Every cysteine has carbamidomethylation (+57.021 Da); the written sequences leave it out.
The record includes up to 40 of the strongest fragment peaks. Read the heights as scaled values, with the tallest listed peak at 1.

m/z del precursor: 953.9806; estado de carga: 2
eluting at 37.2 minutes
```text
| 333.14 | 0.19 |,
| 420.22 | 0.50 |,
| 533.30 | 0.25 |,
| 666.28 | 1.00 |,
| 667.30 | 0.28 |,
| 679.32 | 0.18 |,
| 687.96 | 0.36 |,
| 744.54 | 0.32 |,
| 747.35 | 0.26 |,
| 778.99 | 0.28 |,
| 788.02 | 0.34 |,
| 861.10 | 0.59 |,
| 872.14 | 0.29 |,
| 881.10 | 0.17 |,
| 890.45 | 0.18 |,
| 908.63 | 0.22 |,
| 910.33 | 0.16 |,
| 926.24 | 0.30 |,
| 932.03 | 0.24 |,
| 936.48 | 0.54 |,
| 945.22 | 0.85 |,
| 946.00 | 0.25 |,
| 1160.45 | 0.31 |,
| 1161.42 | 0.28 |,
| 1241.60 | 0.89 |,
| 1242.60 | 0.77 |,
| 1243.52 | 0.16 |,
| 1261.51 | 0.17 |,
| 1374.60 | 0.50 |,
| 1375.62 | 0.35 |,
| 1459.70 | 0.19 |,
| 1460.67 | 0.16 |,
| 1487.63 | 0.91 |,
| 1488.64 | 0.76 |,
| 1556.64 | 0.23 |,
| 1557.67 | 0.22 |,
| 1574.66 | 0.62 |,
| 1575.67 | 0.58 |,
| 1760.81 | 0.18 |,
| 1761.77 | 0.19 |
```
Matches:
  SVCYRPPGNETLLSWK: 99%
Modified residues: only the fixed ones
Chemical formula: C85H131N23O25S
Monoisotopic mass: 1905.9407 Da
Backbone bonds with an ion: 9 of 15
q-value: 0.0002
Neutral mass: 1905.947 Da
Identified fragments:
y2: 333.14
y3: 420.22
y4: 533.30
y6: 747.35
y11: 1241.60
y14^2: 861.10
y15^2: 910.33
b5: 666.28
b10: 1160.45
b11: 1261.51
b12: 1374.60
b12^2: 687.96
b13: 1487.63
b13^2: 744.54
b14: 1574.66
b14^2: 788.02
b15: 1760.81
b15^2: 881.10
b14-H2O: 1556.64
b14-H2O^2: 778.99
a13: 1459.70
p-H2O^2: 945.22
b5 iso1: 667.30
b10 iso1: 1161.42
y11 iso1: 1242.60
b12 iso1: 1375.62
b13 iso1: 1488.64
b14 iso1: 1575.67
b15 iso1: 1761.77

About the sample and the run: Instrument: Orbitrap Fusion ETD; fragmentation: CID. Fragment masses are of low resolution, good to about 0.5 m/z. Source: synthetic peptides.